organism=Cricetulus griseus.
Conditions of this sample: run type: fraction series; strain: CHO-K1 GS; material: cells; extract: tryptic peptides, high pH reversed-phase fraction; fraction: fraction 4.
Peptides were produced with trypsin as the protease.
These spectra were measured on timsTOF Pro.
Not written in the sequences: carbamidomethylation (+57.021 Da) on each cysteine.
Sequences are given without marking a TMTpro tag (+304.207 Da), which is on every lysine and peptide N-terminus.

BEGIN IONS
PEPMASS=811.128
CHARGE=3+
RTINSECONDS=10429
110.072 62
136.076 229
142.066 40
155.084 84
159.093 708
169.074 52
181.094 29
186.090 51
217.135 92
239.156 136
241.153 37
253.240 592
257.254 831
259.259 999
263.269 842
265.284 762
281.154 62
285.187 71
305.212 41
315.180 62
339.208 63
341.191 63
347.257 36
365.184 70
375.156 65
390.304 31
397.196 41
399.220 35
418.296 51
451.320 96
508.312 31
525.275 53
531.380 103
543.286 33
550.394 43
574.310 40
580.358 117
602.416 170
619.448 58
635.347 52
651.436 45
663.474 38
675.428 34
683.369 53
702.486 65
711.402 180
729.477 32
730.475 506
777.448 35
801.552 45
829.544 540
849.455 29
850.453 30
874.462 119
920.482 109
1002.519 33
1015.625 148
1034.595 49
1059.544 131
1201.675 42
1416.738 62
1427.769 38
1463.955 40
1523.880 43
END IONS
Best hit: ILAQVWPFLGQYMEK - 99%
Mods: only the fixed ones
Chemical formula: C104[13C]14H181N21[15N]4O27S
Matched intensity: 35%
Bonds covered: 12 of 14
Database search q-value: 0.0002
Residues the ladder does not order: P7-L9
Matched peaks:
- immonium W, 159.093
- b5+, 829.544
- b4+, 730.475
- immonium Y, 136.076
- y3+, 711.402
- b3+, 602.416
- b6+, 1015.625
- y6+, 1059.544
- y4+, 874.462
- y2+, 580.358
- b2+, 531.380
- y1+, 451.320
- y9+, 1416.738
- b1+, 418.296
- a5+, 801.552
- whole tag, 305.212
- y5+, 1002.519
- internal PFLGQ, 543.286
- a1+, 390.304